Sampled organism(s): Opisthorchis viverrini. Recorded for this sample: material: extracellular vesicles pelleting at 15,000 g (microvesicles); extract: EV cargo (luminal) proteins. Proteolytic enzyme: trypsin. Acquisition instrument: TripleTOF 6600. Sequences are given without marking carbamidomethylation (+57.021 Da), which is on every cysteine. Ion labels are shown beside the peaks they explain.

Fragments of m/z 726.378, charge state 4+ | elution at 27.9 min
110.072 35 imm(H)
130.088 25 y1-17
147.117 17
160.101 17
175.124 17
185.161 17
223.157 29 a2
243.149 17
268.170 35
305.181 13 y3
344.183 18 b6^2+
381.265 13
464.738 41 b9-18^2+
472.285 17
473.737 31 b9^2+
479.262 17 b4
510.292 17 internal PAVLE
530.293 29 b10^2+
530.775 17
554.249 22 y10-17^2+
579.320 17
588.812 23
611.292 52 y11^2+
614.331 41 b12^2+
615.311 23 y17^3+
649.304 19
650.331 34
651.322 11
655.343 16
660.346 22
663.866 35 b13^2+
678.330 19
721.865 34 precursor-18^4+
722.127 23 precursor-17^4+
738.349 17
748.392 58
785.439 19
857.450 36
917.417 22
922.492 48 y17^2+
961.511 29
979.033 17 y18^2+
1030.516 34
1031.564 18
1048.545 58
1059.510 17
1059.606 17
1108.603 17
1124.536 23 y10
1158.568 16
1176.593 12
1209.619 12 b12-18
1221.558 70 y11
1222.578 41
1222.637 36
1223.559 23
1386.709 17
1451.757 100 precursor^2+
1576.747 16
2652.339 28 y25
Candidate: HLIDAHTSALPAVLEIPSKDNPYDASK (prob. 0.90)
Mods: none
Chemical formula: C129H204N34O42
Bonds covered: 10 of 26
Organism: Opisthorchis viverrini
Residues whose order the peaks leave open: H1-L2, I3-D4, A5-H6, T7-A9, P11-A12, L14-I16, S18-D24, A25-K27